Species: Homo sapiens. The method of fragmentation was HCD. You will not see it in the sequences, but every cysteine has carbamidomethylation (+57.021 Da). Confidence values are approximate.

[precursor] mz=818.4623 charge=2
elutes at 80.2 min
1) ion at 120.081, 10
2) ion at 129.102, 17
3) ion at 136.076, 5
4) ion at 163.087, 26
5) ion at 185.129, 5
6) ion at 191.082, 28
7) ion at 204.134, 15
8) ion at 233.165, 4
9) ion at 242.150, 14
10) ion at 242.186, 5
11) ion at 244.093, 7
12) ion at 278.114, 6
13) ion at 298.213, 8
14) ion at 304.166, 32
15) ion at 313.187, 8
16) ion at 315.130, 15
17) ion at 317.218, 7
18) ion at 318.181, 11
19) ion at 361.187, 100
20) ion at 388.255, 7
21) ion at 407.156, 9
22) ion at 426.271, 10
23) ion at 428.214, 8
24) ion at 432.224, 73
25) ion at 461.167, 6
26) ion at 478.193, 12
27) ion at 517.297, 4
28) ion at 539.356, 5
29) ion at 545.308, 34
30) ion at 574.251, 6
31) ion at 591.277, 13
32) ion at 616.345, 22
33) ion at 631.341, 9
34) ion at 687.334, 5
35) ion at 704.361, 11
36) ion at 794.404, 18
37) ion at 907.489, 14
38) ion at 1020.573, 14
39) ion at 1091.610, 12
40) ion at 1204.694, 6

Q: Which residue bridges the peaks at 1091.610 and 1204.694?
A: Taking the difference yields 113.084, in agreement with leucine or isoleucine (L/I), residue mass 113.084.

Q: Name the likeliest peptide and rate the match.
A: {"(+43.01)-FLGALALIYNEALKG": "secure"}

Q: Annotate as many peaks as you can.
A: imm(F) = 120.08, imm(Y) = 136.08, a1 = 163.09, internal-AL = 185.13, b1 = 191.08, y2 = 204.13, internal-LGA = 242.15, internal-LK = 242.19, internal-NE = 244.09, internal-YN = 278.11, internal-LAL = 298.21, b2 = 304.17, internal-GALA = 313.19, internal-NEA = 315.13, y3 = 317.22, b3 = 361.19, y4 = 388.26, internal-YNE = 407.16, internal-NEAL = 428.21, b4 = 432.22, internal-YNEA = 478.19, y5 = 517.30, b5 = 545.31, b6 = 616.35, y6 = 631.34, y7 = 794.40, y8 = 907.49, y9 = 1020.57, y10 = 1091.61, y11 = 1204.69

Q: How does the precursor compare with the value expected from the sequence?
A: The calculated m/z equals 818.4589; accordingly, the error equals +4.2 ppm.